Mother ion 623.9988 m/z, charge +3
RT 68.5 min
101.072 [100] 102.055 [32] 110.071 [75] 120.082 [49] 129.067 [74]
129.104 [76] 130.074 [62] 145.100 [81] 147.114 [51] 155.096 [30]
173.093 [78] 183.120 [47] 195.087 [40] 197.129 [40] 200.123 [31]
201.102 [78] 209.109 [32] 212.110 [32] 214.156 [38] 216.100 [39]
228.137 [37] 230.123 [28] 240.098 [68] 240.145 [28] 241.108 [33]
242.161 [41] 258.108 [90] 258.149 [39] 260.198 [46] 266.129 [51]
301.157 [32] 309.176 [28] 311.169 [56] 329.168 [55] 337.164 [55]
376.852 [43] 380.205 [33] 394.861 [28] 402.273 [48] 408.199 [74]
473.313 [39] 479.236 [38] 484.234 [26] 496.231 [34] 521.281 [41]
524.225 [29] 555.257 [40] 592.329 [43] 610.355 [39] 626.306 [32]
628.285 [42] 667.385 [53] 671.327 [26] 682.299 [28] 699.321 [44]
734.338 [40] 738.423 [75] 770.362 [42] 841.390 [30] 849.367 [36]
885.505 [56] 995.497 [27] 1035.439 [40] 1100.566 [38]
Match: AGVTAEQLSQFAGHAAALK
Estimated confidence: high
Next best: nothing close
Formula: C82H132N24O26; Theoretical neutral mass: 1868.9745 Da; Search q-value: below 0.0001; Protein's organism: Corynebacterium glutamicum; Residues the ladder does not order: A1-G2, T4-L8, S9-Q10
Peak annotations:
  101.072 a2
  129.104 y1-H2O
  738.423 y8
  110.071 imm H
  129.067 b2
  311.169 b4-H2O
  885.505 y9
  337.164 internal AGHA
  667.385 y7
  266.129 internal AGH
  147.114 y1
  120.082 imm F
  402.273 y4
  260.198 y2
  258.149 internal GVT
  473.313 y5
  610.355 y6
  1100.566 y11
  228.137 b3
  102.055 imm E

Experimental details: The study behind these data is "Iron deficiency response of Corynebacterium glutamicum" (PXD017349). Sample species: Corynebacterium glutamicum ATCC 13032. The protease used was trypsin. The experiment used TripleTOF 6600 as its mass spectrometer.